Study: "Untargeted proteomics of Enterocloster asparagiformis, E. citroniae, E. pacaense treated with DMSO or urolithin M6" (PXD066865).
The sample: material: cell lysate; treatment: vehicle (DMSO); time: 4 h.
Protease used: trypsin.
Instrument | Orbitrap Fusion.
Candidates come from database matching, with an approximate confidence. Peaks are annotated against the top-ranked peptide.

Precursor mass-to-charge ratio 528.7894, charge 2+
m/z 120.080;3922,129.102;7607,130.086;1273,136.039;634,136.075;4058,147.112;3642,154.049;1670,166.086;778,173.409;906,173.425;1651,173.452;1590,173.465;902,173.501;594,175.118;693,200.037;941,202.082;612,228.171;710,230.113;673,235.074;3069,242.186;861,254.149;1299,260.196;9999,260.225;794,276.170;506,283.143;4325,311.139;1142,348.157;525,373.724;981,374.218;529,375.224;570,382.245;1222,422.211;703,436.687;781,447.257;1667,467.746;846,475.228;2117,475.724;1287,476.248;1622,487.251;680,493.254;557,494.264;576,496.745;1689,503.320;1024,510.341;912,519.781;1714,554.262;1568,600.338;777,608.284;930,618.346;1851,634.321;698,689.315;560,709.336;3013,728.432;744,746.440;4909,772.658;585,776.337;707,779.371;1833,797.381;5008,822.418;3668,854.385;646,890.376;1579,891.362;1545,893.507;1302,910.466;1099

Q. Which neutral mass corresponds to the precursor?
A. 1055.564 Da, obtained as 2 × (m/z − 1.00728).

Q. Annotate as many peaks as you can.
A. {"120.08": "Imm-F", "129.10": "y1-18", "130.09": "y1-17", "136.08": "Imm-Y", "147.11": "y1", "242.19": "y2-18", "260.20": "y2", "276.17": "int(FK)", "283.14": "a2", "311.14": "b2", "373.72": "y6^2", "375.22": "y3", "422.21": "b3-17", "447.26": "y7^2", "487.25": "int(KDKD)", "503.32": "y4", "519.78": "precursor-18^2", "554.26": "b4", "600.34": "y5-18", "618.35": "y5", "728.43": "y6-18", "746.44": "y6", "779.37": "b6-18", "797.38": "b6", "893.51": "y7", "910.47": "b7"}

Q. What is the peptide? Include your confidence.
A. YFKDKDIK [high, 99%]

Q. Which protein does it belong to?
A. fructokinase (CLOSTASPAR_02799, C0D0L3, [Clostridium] asparagiforme), residues 45 to 52.

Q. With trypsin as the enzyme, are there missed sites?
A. Missed cleavages: 2; C-terminal to K3 and K5.

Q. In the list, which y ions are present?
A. y1, y2, y3, y4, y5, y6 and y7.